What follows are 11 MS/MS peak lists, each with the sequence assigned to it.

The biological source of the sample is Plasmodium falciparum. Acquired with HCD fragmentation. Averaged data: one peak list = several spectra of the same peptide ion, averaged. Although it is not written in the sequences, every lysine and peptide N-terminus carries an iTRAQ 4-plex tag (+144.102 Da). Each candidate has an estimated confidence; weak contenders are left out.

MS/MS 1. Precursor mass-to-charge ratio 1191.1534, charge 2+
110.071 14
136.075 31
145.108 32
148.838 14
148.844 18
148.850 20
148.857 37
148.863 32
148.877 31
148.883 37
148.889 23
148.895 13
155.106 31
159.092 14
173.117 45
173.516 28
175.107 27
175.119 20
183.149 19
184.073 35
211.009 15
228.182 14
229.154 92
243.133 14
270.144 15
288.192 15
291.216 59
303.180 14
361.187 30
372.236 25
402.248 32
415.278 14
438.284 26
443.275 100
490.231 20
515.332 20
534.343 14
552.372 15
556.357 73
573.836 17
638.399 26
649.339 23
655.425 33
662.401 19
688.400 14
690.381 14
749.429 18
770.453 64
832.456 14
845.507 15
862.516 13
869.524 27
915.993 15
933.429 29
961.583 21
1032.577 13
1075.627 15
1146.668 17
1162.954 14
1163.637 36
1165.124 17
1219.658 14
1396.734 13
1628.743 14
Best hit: LNAIVDVYWPELADSIFK [0.99]
PTMs: only the fixed ones
Fragment annotation: 443.28 [b3], 556.36 [b4], 770.45 [b6], 291.22 [y1], 1163.64 [y9], 655.43 [b5], 145.11 [intact tag], 136.08 [immonium Y], 869.52 [b7], 438.28 [y2], 638.40 [y4], 372.24 [b2], 534.34 [y3-NH3], 415.28 [a3], 159.09 [immonium W], 1032.58 [b8]

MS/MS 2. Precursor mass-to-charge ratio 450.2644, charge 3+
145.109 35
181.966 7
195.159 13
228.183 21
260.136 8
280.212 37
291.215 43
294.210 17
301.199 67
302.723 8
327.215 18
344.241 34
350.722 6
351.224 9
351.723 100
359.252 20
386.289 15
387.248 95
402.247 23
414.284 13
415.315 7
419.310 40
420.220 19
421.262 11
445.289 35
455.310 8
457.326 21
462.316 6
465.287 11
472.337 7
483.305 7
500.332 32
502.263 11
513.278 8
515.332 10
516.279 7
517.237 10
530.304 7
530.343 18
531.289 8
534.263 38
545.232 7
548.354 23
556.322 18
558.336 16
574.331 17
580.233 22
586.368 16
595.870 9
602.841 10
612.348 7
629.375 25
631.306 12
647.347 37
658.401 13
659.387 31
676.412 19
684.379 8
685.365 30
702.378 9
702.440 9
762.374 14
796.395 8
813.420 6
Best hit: KGIDINSGTR [0.90]
PTMs: only the fixed ones
Fragment annotation: 351.72 [b4++], 534.26 [y5], 647.35 [y6], 145.11 [intact tag], 420.22 [y4], 294.21 [b3++], 762.37 [y7], 465.29 [b6++], 517.24 [y5-NH3], 702.44 [b4]

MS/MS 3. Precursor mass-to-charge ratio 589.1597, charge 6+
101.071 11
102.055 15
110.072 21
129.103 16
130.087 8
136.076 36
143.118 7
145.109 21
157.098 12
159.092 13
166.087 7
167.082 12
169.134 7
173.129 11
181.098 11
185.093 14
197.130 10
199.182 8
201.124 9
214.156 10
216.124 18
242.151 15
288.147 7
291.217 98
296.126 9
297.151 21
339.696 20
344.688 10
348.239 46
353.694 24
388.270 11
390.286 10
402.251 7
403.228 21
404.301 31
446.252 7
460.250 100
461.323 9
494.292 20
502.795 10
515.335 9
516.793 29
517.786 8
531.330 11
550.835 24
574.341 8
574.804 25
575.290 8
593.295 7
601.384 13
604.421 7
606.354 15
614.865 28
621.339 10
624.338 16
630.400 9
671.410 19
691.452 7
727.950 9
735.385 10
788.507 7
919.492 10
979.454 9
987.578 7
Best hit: HSHSIVNILPSESDSSIQLLQITERPNVK [0.90]
PTMs: only the fixed ones
Fragment annotation: 460.25 [b7++], 291.22 [y1], 516.79 [b8++], 614.87 [y9++], 353.69 [b5++], 550.84 [y8++], 403.23 [b6++], 145.11 [intact tag], 297.15 [b4++], 110.07 [immonium H], 494.29 [y7++], 671.41 [y10++], 102.06 [immonium E], 242.15 [internal-IQ], 606.35 [y9-NH3++], 185.09 [internal-PS], 601.38 [y4], 167.08 [internal-PS-H2O], 157.10 [internal-PS-CO], 173.13 [internal-SI-CO], 101.07 [immonium Q], 344.69 [b5-H2O++], 214.16 [internal-IQ-CO], 919.49 [b7], 390.29 [y2], 201.12 [internal-SI], 727.95 [y11++], 575.29 [b4-H2O], 288.15 [b4-H2O++], 987.58 [y7], 593.30 [b4]

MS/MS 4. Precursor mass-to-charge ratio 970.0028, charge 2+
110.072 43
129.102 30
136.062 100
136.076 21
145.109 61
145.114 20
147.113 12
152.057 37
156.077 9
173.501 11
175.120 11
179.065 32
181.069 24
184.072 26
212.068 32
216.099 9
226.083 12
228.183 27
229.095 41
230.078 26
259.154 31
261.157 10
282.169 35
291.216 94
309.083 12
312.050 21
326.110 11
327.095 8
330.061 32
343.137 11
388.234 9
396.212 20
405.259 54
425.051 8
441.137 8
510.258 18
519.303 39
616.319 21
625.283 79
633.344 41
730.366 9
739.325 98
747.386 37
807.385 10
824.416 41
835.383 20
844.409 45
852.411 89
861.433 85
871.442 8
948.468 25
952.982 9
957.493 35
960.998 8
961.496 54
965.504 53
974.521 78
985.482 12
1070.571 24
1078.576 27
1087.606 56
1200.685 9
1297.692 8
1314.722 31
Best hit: HNNDNIIINNNNNK [0.99]
PTMs: only the fixed ones
Fragment annotation: 739.33 [b5], 291.22 [y1], 852.41 [b6], 861.43 [y6], 625.28 [b4], 974.52 [y7], 145.11 [intact tag], 1087.61 [y8], 405.26 [y2], 961.50 [parent-NH3++], 965.50 [b7], 844.41 [y6-NH3], 110.07 [immonium H], 633.34 [y4], 824.42 [a6], 229.10 [internal-NN], 519.30 [y3], 747.39 [y5], 957.49 [y7-NH3], 282.17 [b1], 1314.72 [y10], 1078.58 [b8], 230.08 [internal-ND], 948.47 [b7-NH3], 1070.57 [y8-NH3], 616.32 [y4-NH3], 396.21 [b2], 835.38 [b6-NH3], 510.26 [b3], 343.14 [internal-NNN], 388.23 [y2-NH3], 730.37 [y5-NH3], 1200.69 [y9], 1297.69 [y10-NH3], 961.00 [parent-H2O++]

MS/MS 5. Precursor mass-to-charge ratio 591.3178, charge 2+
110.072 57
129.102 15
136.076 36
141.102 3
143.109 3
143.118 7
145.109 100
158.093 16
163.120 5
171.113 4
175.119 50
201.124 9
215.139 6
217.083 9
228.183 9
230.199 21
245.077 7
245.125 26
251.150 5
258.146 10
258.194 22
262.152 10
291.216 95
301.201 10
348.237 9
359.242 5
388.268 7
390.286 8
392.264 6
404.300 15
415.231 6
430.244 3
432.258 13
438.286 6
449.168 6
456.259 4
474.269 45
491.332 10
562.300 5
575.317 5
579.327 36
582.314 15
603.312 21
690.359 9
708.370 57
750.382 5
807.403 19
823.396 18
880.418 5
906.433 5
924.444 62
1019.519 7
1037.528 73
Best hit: LTDEFGISR [0.99]
PTMs: only the fixed ones
Fragment annotation: 145.11 [intact tag], 924.44 [y8], 708.37 [y6], 175.12 [y1], 474.27 [b3], 579.33 [y5], 245.13 [y2-NH3], 258.19 [b1], 603.31 [b4], 230.20 [a1], 807.40 [b6], 823.40 [y7], 158.09 [y1-NH3], 582.31 [parent-H2O++], 432.26 [y4], 262.15 [y2], 258.15 [internal-GIS], 690.36 [y6-H2O], 217.08 [internal-TD], 201.12 [internal-IS], 143.12 [internal-GI-CO], 245.08 [internal-DE], 415.23 [y4-NH3], 449.17 [internal-DEFG], 750.38 [b5], 575.32 [a4], 359.24 [b2], 562.30 [y5-NH3], 906.43 [y8-H2O], 456.26 [b3-H2O], 171.11 [internal-GI]

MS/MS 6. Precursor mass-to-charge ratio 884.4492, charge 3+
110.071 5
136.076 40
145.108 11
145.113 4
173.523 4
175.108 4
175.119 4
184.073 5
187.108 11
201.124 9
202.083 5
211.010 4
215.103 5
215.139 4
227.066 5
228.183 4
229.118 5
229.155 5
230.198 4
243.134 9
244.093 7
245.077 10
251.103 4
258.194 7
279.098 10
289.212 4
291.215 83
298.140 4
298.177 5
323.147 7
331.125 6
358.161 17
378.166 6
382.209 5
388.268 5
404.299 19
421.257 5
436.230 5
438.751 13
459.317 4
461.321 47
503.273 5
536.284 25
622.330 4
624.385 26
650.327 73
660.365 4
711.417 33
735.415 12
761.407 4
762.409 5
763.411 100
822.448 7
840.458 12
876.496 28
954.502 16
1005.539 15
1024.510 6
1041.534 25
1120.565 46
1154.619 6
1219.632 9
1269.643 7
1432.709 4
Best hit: IYDNILEDVYDLSNESYGIK [0.99]
PTMs: only the fixed ones
Fragment annotation: 763.41 [b5], 291.22 [y1], 650.33 [b4], 461.32 [y3], 1120.57 [b8], 136.08 [immonium Y], 711.42 [y5], 876.50 [b6], 624.39 [y4], 536.28 [b3], 1041.53 [y8], 404.30 [y2], 358.16 [internal-LED], 954.50 [y7], 1005.54 [b7], 735.42 [a5], 840.46 [y6], 187.11 [internal-DV-CO], 145.11 [intact tag], 245.08 [internal-ED], 279.10 [internal-YD], 1219.63 [b9], 201.12 [internal-LS], 243.13 [internal-LE], 1269.64 [y10], 244.09 [internal-NE], 258.19 [b1], 822.45 [y6-H2O], 1154.62 [y9], 331.13 [internal-SNE], 1024.51 [y8-NH3], 378.17 [internal-DVY], 227.07 [internal-ED-H2O], 421.26 [b2], 202.08 [internal-SN], 229.12 [internal-DL], 215.10 [internal-DV], 184.07 [internal-SN-H2O], 251.10 [internal-SY], 1432.71 [y11], 215.14 [internal-LE-CO], 230.20 [a1], 622.33 [a4]

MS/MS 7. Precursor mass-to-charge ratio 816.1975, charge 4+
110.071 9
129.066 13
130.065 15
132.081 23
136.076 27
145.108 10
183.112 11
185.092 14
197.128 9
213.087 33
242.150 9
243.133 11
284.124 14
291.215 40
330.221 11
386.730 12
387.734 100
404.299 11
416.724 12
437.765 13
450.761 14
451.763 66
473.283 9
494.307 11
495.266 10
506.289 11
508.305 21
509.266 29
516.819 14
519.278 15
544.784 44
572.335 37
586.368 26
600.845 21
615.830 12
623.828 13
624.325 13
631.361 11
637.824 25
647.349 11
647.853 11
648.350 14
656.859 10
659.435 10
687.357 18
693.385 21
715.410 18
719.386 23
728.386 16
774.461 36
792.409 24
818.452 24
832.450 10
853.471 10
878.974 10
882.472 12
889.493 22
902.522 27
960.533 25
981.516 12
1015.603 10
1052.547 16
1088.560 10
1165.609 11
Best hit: KLEDQLQGGQLEEVILQAEHELNLAR [0.99]
PTMs: only the fixed ones
Fragment annotation: 387.73 [b4++], 451.76 [b5++], 572.34 [b7++], 774.46 [b4], 902.52 [b5], 586.37 [y5], 508.31 [b6++], 693.39 [b10++], 600.85 [b8++], 715.41 [y6], 1052.55 [y9], 648.35 [y11++ 2nd isotope], 882.47 [y15++], 981.52 [y8], 647.85 [y11++ isotope], 330.22 [b3++], 647.35 [y11++], 1015.60 [b6], 145.11 [intact tag], 878.97 [b13++], 659.44 [b3], 110.07 [immonium H], 473.28 [y4]

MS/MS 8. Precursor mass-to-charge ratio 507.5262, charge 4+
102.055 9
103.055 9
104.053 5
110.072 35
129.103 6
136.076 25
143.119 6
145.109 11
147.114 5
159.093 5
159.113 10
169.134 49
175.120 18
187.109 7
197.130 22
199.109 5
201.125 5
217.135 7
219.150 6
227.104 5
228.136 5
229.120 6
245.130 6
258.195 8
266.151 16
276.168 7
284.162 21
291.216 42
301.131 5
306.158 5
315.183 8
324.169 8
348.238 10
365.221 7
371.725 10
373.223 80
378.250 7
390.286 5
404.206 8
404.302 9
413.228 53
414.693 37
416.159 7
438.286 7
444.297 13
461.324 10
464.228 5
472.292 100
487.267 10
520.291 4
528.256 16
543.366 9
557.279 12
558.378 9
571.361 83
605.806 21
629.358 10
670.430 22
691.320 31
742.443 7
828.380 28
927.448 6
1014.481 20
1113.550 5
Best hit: LDVVVFPVSVHYDHTR [0.99]
PTMs: only the fixed ones
Fragment annotation: 472.29 [b3], 571.36 [b4], 373.22 [b2], 413.23 [y3], 169.13 [internal-PV-CO], 414.69 [y6++], 110.07 [immonium H], 691.32 [y5], 828.38 [y6], 136.08 [immonium Y], 670.43 [b5], 197.13 [internal-PV], 284.16 [internal-PVS], 605.81 [y10++], 1014.48 [y8], 175.12 [y1], 528.26 [y4], 266.15 [internal-PVS-H2O], 444.30 [a3], 557.28 [y9++], 145.11 [intact tag], 159.11 [internal-VS-CO], 543.37 [a4], 324.17 [internal-SVH], 404.21 [y10+++], 258.20 [b1], 187.11 [internal-VS], 276.17 [y2], 416.16 [internal-HYD], 217.14 [internal-FP-CO], 927.45 [y7], 245.13 [internal-FP], 464.23 [y7++], 306.16 [internal-SVH-H2O], 1113.55 [y9], 301.13 [internal-HY], 520.29 [internal-PVSVH]

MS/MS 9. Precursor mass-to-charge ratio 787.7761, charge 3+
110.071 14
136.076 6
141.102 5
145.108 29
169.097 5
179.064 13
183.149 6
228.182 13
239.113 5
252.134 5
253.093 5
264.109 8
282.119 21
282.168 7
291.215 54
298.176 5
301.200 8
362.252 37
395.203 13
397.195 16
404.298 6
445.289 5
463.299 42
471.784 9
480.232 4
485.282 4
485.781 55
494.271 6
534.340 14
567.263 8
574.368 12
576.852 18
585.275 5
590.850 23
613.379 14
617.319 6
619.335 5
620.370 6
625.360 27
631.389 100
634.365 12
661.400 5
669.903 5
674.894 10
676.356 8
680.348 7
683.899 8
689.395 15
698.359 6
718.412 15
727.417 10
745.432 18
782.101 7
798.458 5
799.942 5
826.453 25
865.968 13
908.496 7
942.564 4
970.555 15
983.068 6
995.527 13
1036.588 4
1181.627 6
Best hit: HDTSLKPISVSYNPATAK [0.99]
PTMs: only the fixed ones
Fragment annotation: 631.39 [y5], 485.78 [b6++], 291.22 [y1], 463.30 [y3], 362.25 [y2], 145.11 [intact tag], 625.36 [b9-H2O++], 590.85 [b8++], 745.43 [y6], 397.20 [b2], 970.56 [b6], 718.41 [b11-H2O++], 110.07 [immonium H], 613.38 [y5-H2O], 534.34 [y4], 865.97 [b13++], 995.53 [y8], 634.37 [b9++], 574.37 [internal-TSLK], 674.89 [b10-H2O++], 727.42 [b11++], 683.90 [b10++], 567.26 [b4-H2O], 282.17 [b1], 680.35 [b5-H2O], 908.50 [y7], 782.10 [parent-NH3+++], 136.08 [immonium Y], 698.36 [b5], 1181.63 [y10], 983.07 [y16++], 141.10 [internal-PA-CO], 169.10 [internal-PA], 585.28 [b4], 298.18 [internal-PIS], 445.29 [y3-H2O], 799.94 [b12-H2O++], 480.23 [b3-H2O], 942.56 [a6]

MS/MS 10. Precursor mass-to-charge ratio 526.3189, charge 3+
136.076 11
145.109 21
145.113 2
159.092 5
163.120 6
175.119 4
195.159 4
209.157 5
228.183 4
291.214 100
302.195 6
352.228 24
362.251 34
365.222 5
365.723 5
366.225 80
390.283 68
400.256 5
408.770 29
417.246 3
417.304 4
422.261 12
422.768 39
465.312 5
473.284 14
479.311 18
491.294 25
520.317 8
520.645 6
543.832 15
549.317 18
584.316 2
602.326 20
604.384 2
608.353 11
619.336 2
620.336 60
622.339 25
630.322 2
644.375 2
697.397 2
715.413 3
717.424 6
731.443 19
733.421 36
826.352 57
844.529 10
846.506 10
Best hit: KWQIIEEAK [0.99]
PTMs: only the fixed ones
Fragment annotation: 291.21 [y1], 366.23 [b3++], 620.34 [y4], 422.77 [b4++], 733.42 [y5], 362.25 [y2], 491.29 [y3], 145.11 [intact tag], 602.33 [y4-H2O], 731.44 [b3], 479.31 [b5++], 543.83 [b6++], 473.28 [y3-H2O], 608.35 [b7++], 844.53 [b4], 846.51 [y6], 520.32 [parent-H2O+++], 302.20 [b2++], 520.65 [parent-NH3+++], 209.16 [b1++], 159.09 [immonium W], 417.30 [b1], 715.41 [y5-H2O]

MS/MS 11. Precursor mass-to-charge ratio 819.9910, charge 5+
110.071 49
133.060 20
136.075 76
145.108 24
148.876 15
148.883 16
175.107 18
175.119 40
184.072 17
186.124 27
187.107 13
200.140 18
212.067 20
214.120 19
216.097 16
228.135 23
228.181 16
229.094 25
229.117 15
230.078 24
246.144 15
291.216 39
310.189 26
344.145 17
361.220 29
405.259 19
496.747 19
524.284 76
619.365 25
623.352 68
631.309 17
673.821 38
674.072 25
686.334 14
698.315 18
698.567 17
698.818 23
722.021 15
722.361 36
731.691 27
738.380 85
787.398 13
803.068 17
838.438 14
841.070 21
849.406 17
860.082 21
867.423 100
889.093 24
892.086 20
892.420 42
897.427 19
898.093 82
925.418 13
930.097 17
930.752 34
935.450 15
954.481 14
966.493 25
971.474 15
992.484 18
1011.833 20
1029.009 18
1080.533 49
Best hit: KSDEEDNES(ph)VKHENHVNDGNLLNVEDVYSVR [0.90]
PTMs: phosphorylation on S9
Fragment annotation: 867.42 [y7], 738.38 [y6], 136.08 [immonium Y], 524.28 [y4], 623.35 [y5], 110.07 [immonium H], 1080.53 [y9], 175.12 [y1], 930.75 [b20+++], 361.22 [y3], 186.12 [internal-VN-CO], 310.19 [b3++], 966.49 [y8], 619.37 [b3], 145.11 [intact tag], 230.08 [internal-DN], 228.14 [internal-NL], 496.75 [b6++], 214.12 [internal-VN], 992.48 [b6], 200.14 [internal-NL-CO], 1029.01 [y18++], 344.15 [internal-VED], 849.41 [y7-H2O], 229.12 [internal-VE], 971.47 [b13-H3PO4++], 838.44 [b11-H3PO4++], 187.11 [internal-SV]